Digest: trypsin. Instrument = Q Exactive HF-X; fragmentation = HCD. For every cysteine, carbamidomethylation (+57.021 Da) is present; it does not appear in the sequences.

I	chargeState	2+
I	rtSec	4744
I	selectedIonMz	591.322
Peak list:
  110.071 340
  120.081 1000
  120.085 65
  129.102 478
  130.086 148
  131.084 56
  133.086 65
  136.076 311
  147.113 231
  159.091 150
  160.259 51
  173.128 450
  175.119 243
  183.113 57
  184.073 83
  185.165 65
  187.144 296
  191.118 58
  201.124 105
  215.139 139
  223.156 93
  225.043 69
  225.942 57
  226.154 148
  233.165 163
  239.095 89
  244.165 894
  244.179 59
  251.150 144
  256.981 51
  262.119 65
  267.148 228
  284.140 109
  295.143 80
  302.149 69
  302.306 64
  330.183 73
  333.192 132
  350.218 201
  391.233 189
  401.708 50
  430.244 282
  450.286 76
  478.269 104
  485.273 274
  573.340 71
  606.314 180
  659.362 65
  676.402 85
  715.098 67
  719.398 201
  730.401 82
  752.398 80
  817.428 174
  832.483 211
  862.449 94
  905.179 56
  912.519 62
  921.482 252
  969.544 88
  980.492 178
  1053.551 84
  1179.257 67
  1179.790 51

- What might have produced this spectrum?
  KAEYFLPWK
Estimated probability: 0.98

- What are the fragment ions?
  y_1 +K 147.113 | y_2 +W 333.192 | y_3 +P 430.244 | b_6 752.398 | y_1-H2O 129.102 | y_1-NH3 130.086 | b_2-NH3 183.113 | imm. F 120.081 | imm. Y 136.076 | imm. W 159.091

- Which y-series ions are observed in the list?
  y1, y2 and y3.

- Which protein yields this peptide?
  RmlC-like jelly roll fold (A0A0F7SMV2), residues 357 to 365.